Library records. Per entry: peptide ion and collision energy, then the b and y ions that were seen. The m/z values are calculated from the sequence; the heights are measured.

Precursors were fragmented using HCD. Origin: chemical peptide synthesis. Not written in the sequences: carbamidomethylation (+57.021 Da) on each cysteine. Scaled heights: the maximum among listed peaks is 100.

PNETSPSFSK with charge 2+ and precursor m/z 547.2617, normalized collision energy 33
147.113  29 <y1>
212.103  96 <b2>
234.145  40 <y2>
283.153  3 <y5++>
341.146  43 <b3>
381.213  21 <y3>
442.193  10 <b4>
468.245  12 <y4>
498.735  2 <y9++>
529.225  9 <b5>
565.298  100 <y5>
652.330  65 <y6>
713.310  4 <b7>
753.378  57 <y7>
860.378  3 <b8>
882.420  56 <y8>
996.463  85 <y9>

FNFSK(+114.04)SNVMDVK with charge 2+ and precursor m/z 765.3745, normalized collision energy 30
147.113  70 <y1>
246.181  64 <y2>
262.119  100 <b2>
361.208  22 <y3>
409.187  20 <b3>
492.249  37 <y4>
561.285  24 <y9++>
591.317  17 <y5>
634.819  50 <y10++>
691.840  19 <y11++>
705.360  20 <y6>
792.392  86 <y7>
1034.530  36 <y8>
1121.562  65 <y9>
1268.630  41 <y10>
1284.568  13 <b10>

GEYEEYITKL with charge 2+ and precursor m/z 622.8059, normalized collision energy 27
132.102  26 <y1>
187.071  62 <b2>
260.197  52 <y2>
350.135  30 <b3>
361.245  58 <y3>
474.329  28 <y4>
479.177  14 <b4>
529.774  37 <y8++>
557.259  4 <b9++>
594.295  5 <y9++>
608.220  9 <b5>
637.392  47 <y5>
766.435  75 <y6>
771.283  17 <b6>
884.367  13 <b7>
895.477  82 <y7>
985.415  13 <b8>
1058.540  100 <y8>
1113.510  9 <b9>

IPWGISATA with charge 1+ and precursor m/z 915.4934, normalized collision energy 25
191.103  2 <y2>
211.144  16 <b2>
262.140  1 <y3>
349.172  3 <y4>
397.223  29 <b3>
454.245  90 <b4>
462.256  2 <y5>
519.277  9 <y6>
567.329  100 <b5>
654.361  37 <b6>
705.357  24 <y7>
725.398  73 <b7>
802.409  79 <y8>
826.446  58 <b8>

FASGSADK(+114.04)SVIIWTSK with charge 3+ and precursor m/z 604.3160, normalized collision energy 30
147.113  11 <y1>
219.113  79 <b2>
234.145  29 <y2>
306.145  10 <b3>
317.682  2 <y5++>
335.193  52 <y3>
363.166  2 <b4>
374.224  2 <y6++>
450.198  2 <b5>
483.220  2 <b9++>
521.272  91 <y4>
532.754  2 <b10++>
588.343  9 <y9++>
634.356  84 <y5>
636.262  7 <b7>
645.856  6 <y10++>
681.375  8 <y11++>
724.891  9 <y12++>
747.440  100 <y6>
753.402  7 <y13++>
789.402  2 <b14++>
796.918  58 <y14++>
832.436  17 <y15++>
878.400  4 <b8>
933.540  44 <y8>
965.432  8 <b9>
1064.501  7 <b10>
1175.678  6 <y9>
1177.585  2 <b11>
1290.705  6 <y10>
1361.742  3 <y11>

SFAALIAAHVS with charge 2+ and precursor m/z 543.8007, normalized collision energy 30
205.118  15 <y2>
235.108  100 <b2>
306.145  85 <b3>
342.177  34 <y3>
355.713  5 <y7++>
377.182  44 <b4>
413.214  27 <y4>
484.251  58 <y5>
490.266  23 <b5>
491.279  8 <b10++>
597.336  71 <y6>
603.350  6 <b6>
710.420  52 <y7>
745.424  11 <b8>
781.457  53 <y8>
852.494  73 <y9>

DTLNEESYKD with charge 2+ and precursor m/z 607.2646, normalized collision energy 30
134.045  6 <y1>
217.082  57 <b2>
262.140  37 <y2>
330.166  4 <b3>
425.203  14 <y3>
444.209  7 <b4>
499.227  10 <y8++>
512.235  25 <y4>
573.251  6 <b5>
641.278  27 <y5>
702.294  3 <b6>
770.320  34 <y6>
884.363  100 <y7>
997.447  49 <y8>

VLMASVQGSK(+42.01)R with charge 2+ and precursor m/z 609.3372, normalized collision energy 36
175.119  22 <y1>
213.160  100 <b2>
309.172  3 <y5++>
344.200  15 <b3>
345.224  5 <y2>
358.706  1 <y6++>
415.237  6 <b4>
432.257  8 <y3>
489.278  60 <y4>
502.269  2 <b5>
617.337  73 <y5>
716.405  41 <y6>
786.418  5 <b8>
803.437  98 <y7>
874.474  95 <y8>
1005.515  95 <y9>
1118.599  8 <y10>

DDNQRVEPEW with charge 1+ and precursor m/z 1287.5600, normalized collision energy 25
431.193  10 <y3>
473.163  3 <b4>
560.235  4 <y4>
629.264  11 <b5>
728.332  6 <b6>
857.375  65 <b7>
943.463  4 <y7>
1057.506  100 <y8>
1083.470  30 <b9>
1172.533  54 <y9>

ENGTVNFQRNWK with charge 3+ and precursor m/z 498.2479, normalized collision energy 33
147.113  18 <y1>
244.093  3 <b2>
302.172  3 <y4++>
333.192  7 <y2>
366.201  6 <y5++>
439.735  29 <y6++>
447.235  4 <y3>
496.757  100 <y7++>
546.291  93 <y8++>
596.815  19 <y9++>
603.336  9 <y4>
625.325  53 <y10++>
682.347  7 <y11++>
731.395  17 <y5>
878.463  18 <y6>
992.506  20 <y7>
1091.574  3 <y8>

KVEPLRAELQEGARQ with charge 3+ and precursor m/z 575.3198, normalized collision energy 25
147.076  5 <y1>
228.171  8 <b2>
357.213  10 <b3>
431.236  6 <y4>
462.269  2 <b8++>
518.811  2 <b9++>
560.279  6 <y5>
579.305  1 <y10++>
582.840  3 <b10++>
647.362  4 <b11++>
675.872  2 <b12++>
684.373  63 <y12++>
688.337  3 <y6>
748.894  100 <y13++>
798.429  90 <y14++>
801.421  2 <y7>